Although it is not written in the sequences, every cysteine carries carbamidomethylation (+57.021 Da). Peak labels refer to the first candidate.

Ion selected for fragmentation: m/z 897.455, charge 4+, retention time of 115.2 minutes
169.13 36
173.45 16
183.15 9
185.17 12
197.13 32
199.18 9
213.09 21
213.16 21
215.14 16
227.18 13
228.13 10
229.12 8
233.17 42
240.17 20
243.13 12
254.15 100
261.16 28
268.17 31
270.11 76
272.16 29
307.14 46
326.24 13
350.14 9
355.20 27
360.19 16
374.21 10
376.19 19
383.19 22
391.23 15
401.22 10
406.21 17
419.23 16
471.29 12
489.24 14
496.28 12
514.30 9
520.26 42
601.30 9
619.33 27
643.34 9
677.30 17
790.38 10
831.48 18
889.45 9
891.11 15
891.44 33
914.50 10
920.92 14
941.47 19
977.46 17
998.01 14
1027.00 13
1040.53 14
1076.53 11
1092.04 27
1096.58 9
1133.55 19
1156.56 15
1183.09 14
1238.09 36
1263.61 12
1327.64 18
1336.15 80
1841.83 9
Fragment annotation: {"307.14": "y2", "406.21": "y3", "520.26": "y4", "619.33": "y5", "831.48": "y7", "941.47": "y16^2+", "998.01": "y17^2+", "1092.04": "y19^2+", "1156.56": "y20^2+", "1238.09": "y21^2+", "1336.15": "y23^2+", "891.11": "y23^3+", "272.16": "b3", "419.23": "b4", "790.38": "y13-17^2+", "1327.64": "y23-17^2+", "254.15": "b3-18", "401.22": "b4-18", "514.30": "b5-18", "391.23": "a4", "169.13": "VP-28 internal", "185.17": "IV-28 internal", "197.13": "VP internal", "213.16": "IV internal", "215.14": "TL internal", "229.12": "LD internal", "233.17": "LF-28 internal", "261.16": "LF internal", "350.14": "YEG internal", "360.19": "PVY internal", "376.19": "FLD internal", "489.24": "FLDP(ox) internal", "677.30": "PVYEGM internal", "891.44": "y23^3+ 13C"}
First choice: GTLFLDP(ox)GVPVYEGMIVGEHNRENDLVVNVCK
How sure: 90%
Lower-ranked matches: none
Monoisotopic mass: 3585.7596 Da
Bond coverage: 13 of 31
Source protein: Large ribosomal subunit assembly factor BipA (typA, A0A3P1VUA9)
Protein positions: 507-538
Species: Fusobacterium nucleatum
Precursor neutral mass: 3585.791 Da
Residues whose order the peaks leave open: G1-L3, L5-V9, P10-V11, G14-M15, V17-D25, L26-V27, C31-K32

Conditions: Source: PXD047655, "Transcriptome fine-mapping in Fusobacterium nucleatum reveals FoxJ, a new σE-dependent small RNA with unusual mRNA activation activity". organism=Fusobacterium nucleatum subsp. nucleatum ATCC 23726. Sample details: strain: ATCC 23726; material: cells; genome: NZ_CP028109.1. The protease used was trypsin. Tandem mass spectra were obtained on Orbitrap Fusion by means of HCD fragmentation.